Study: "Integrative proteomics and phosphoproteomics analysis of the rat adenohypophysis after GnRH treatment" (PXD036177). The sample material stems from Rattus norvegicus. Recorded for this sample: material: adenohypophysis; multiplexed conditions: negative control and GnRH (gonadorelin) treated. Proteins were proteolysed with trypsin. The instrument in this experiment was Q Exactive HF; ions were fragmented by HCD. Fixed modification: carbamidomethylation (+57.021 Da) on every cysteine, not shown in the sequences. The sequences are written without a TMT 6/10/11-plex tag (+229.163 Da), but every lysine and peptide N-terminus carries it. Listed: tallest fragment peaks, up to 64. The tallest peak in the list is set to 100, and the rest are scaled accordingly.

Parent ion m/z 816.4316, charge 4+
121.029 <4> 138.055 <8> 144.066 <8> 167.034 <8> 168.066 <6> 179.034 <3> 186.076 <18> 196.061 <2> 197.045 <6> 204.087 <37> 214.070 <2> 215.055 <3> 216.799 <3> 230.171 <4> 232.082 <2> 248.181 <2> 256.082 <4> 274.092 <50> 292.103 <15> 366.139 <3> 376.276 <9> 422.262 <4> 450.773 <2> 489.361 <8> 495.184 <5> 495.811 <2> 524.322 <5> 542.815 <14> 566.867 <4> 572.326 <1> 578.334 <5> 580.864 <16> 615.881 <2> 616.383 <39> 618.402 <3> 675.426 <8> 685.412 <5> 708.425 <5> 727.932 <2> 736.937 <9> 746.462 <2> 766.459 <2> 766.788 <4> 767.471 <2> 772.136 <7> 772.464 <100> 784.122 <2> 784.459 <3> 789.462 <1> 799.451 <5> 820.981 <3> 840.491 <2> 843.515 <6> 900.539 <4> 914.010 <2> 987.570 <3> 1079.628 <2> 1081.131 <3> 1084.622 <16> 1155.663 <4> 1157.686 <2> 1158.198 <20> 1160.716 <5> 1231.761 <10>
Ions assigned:
ion	m/z
y1	376.28
y2	489.36
y3	618.40
y4	675.43
y5	746.46
y6	843.52
y6 2+	422.26
y7	900.54
y7 2+	450.77
y8	987.57
y9	1084.62
y9 2+	542.82
y10	1155.66
y10 2+	578.33
b4 2+	495.81
b5 2+	524.32
b6	1160.72
b6 2+	580.86
b7	1231.76
b7 2+	616.38
b9 2+	708.43
b10 2+	736.94
b12 2+	820.98
b14 2+	914.01
b10-H2O 2+	727.93
b13-H2O 2+	840.49
ox HexNAc fragment	138.06
ox HexNAc fragment	144.07
ox HexNAc-2H2O	168.07
ox HexNAc-H2O	186.08
ox HexNAc	204.09
ox NeuAc-H2O	274.09
ox NeuAc	292.10
ox HexHexNAc	366.14
Y0 3+	772.46
Y0 2+	1158.20
tag ion	230.17
Candidate sequences: {"KFQQGIAPS[Glycan:O-HexNAc1Hex1NeuAc2]GPAGELK": "highly likely, 90%"}
Mods: O-linked sugar of composition HexNAc1Hex1NeuAc2 on S9 | Monoisotopic mass: 3261.6848 Da | Intensity explained: 84% | Measured neutral mass: 3261.697 Da | Order not fixed by the main ion series: K1-Q4